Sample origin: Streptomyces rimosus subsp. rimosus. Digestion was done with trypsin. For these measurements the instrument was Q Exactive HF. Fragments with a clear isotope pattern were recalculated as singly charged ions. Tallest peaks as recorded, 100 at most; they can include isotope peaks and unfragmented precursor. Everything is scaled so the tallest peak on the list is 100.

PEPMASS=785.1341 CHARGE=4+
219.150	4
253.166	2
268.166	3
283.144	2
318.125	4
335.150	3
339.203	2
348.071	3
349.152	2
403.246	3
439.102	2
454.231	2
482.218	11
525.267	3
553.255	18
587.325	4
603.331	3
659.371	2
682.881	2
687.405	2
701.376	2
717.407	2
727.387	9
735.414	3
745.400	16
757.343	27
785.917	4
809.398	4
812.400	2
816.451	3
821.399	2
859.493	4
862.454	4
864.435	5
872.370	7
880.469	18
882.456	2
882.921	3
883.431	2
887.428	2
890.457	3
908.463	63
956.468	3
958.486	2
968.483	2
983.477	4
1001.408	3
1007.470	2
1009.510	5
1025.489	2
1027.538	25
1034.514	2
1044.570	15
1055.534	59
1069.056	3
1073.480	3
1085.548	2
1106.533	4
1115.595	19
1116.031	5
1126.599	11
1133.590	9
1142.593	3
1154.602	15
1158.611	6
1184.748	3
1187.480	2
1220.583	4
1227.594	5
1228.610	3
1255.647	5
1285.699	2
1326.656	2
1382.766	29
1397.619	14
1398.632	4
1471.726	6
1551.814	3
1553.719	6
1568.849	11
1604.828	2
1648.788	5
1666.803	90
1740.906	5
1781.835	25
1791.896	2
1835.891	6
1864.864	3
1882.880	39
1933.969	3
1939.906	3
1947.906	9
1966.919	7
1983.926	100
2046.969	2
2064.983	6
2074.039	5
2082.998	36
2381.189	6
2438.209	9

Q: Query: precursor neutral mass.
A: The calculation (m/z − 1.00728) × 4 returns 3136.507 Da.

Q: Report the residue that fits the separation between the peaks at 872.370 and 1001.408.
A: Observed difference: 129.038. Matching residue: glutamate (E). Residue mass: 129.043.

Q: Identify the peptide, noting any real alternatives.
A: VFRPSGTYFVTTDIRPLGEEDGFAFC[Carbamidomethyl]R (prob. 99%)

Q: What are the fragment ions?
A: 219.150 [a2], 268.166 [PLG internal], 318.125 [y2-NH3], 335.150 [y2], 403.246 [b3], 482.218 [y3], 553.255 [y4], 587.325 [b5], 717.407 [a7], 727.387 [b7-H2O], 745.400 [b7], 757.343 [y6], 872.370 [y7], 880.469 [a8], 890.457 [b8-H2O], 908.463 [b8], 1001.408 [y8], 1027.538 [a9], 1055.534 [b9], 1069.056 [b19^2+], 1106.533 [y19-H2O^2+], 1126.599 [a10], 1133.590 [b20^2+], 1154.602 [b10], 1187.480 [y10], 1255.647 [b11], 1397.619 [y12], 1398.632 [y12 isotope], 1471.726 [b13], 1553.719 [y13], 1648.788 [y14-H2O], 1666.803 [y14], 1740.906 [b15], 1781.835 [y15], 1864.864 [y16-H2O], 1882.880 [y16], 1983.926 [y17], 2064.983 [y18-H2O], 2082.998 [y18], 2381.189 [b21], 2438.209 [b22]

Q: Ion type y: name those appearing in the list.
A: y2, y3, y4, y6, y7, y8, y10, y12, y13, y14, y15, y16, y17 and y18.